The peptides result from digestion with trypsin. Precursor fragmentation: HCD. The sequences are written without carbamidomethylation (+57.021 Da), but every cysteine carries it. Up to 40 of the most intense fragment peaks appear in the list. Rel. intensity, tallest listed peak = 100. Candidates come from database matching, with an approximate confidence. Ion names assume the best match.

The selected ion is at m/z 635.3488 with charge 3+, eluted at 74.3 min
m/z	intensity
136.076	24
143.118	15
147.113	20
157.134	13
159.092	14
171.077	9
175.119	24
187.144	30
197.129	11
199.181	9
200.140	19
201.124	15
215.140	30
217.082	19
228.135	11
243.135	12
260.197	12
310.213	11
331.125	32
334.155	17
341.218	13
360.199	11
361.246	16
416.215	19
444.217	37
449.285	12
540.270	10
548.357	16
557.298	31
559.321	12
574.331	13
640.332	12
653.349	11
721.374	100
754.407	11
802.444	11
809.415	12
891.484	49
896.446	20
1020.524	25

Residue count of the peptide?
Peptide length = 18 residues.

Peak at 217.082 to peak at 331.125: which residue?
The step is 114.043; asparagine (N) has residue mass 114.043 and matches it.

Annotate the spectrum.
147.113: y1; 260.197: y2; 361.246: y3; 721.374: y7; 891.484: y9; 1020.524: y10; 217.082: b2; 331.125: b3; 557.298: b5; 540.270: b5-NH3; 653.349: b6-NH3; 754.407: b7-NH3; 187.144: int IT-CO; 197.129: int IT-H2O; 200.140: int NL-CO; 201.124: int IS; 215.140: int IT; 228.135: int NL; 243.135: int LE; 341.218: int NLI

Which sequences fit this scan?
1. TDNLIITLEGISGSETIK (0.99)

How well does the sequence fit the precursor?
Since the calculated m/z is 635.3456, the error works out to +5.0 ppm.

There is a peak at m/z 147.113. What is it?
mz=147.113; ion=y1; description=the last residue (K), charge 1+

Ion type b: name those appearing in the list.
b2, b3 and b5.

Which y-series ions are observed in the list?
y1, y2, y3, y7, y9 and y10.